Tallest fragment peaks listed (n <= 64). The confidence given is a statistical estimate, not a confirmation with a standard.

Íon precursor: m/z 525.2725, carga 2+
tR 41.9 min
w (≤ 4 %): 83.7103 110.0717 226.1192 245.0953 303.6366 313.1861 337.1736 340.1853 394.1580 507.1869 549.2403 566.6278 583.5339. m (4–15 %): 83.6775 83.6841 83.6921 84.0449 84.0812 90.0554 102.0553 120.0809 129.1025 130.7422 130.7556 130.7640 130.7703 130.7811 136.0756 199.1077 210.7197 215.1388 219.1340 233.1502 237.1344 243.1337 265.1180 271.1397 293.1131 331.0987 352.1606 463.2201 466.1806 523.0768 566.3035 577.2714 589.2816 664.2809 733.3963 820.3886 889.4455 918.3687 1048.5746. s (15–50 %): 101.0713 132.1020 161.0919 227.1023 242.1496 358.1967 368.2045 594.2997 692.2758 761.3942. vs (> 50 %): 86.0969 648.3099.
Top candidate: VHDPAGALQAA [0.99]
Modifications: none; Monoisotopic mass: 1048.5302 Da; Mass error: +0.3 ppm; Intensity explained: 45%; Cleavages seen: 7 of 10; Protein match: Tapasin (TAPBP, O15533); Stretches of unproven order: V1-H2, P4-G6
Peak labels: 84.0449 = immonium Q-NH3, 86.0969 = immonium L/I, 90.0554 = y1, 101.0713 = immonium Q, 110.0717 = immonium H, 161.0919 = y2, 226.1192 = PAG internal, 237.1344 = b2, 242.1496 = GAL internal, 271.1397 = y3-H2O, 313.1861 = ALQ internal, 352.1606 = b3, 577.2714 = b6, 648.3099 = b7, 733.3963 = a8, 761.3942 = b8, 889.4455 = b9

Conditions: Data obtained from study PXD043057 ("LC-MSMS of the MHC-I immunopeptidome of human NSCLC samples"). This one is from Homo sapiens. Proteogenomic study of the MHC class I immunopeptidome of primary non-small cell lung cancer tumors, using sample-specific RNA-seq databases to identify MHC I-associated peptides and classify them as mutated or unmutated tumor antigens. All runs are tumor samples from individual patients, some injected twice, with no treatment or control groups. Sample details: material: lung tumor tissue; clinical group: non-small cell lung carcinoma; extract: MHC class I immunoprecipitation (W6/32), eluted peptides. The peptides were not produced by a protease digestion step. Tandem mass spectra were obtained on orbitrap.